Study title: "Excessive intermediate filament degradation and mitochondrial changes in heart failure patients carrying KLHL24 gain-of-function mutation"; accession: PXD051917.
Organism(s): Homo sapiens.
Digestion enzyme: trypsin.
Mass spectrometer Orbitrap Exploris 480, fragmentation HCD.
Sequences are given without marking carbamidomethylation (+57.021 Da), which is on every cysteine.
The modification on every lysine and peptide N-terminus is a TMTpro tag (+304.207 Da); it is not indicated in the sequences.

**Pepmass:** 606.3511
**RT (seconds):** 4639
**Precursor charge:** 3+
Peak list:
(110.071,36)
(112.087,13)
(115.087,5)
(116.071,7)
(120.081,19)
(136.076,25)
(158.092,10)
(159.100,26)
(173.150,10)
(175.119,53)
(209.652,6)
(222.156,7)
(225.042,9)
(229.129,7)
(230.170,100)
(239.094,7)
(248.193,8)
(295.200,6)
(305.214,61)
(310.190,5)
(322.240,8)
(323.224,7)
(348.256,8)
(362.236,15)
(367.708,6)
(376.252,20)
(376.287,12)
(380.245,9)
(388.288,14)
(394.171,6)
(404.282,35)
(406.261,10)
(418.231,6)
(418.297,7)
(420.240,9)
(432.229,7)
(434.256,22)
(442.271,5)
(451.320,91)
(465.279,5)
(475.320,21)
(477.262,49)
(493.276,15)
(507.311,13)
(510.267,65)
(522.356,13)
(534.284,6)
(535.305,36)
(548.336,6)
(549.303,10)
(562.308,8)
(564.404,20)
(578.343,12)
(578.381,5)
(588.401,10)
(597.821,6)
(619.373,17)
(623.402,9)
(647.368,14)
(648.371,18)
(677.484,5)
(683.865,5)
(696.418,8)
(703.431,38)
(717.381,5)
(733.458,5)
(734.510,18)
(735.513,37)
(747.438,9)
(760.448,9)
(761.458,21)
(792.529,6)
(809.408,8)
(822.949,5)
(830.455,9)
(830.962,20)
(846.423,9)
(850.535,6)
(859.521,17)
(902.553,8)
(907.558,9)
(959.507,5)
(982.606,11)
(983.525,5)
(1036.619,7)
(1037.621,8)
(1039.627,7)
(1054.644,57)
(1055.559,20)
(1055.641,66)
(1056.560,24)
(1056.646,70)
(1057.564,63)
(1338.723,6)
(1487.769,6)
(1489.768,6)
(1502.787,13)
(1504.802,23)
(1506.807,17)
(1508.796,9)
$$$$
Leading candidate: ASRDEIFATAK
Conf.: strong, 90%
PTMs: only the fixed ones
Formula: C68[13C]14H135N17[15N]4O24
Precursor error: -1.4 ppm
Explained intensity: 18%
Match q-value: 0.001
Protein match: Myosin-11 (MYH11, P35749)
Taxon: Homo sapiens
Order not shown by the fragments: S2-R3, I6-F7
Fragment assignments:
  112.09 imm. R-17
  120.08 imm. F
  305.21 tag ion
  310.19 b3(2+)
  348.26 a1
  367.71 b4(2+)
  376.25 b1
  432.23 b5(2+)
  451.32 y1
  522.36 y2
  562.31 b7(2+)
  597.82 b8(2+)
  619.37 b3
  623.40 y3
  683.87 b10(2+)
  717.38 b4-17
  846.42 b5-17
  959.51 b6-17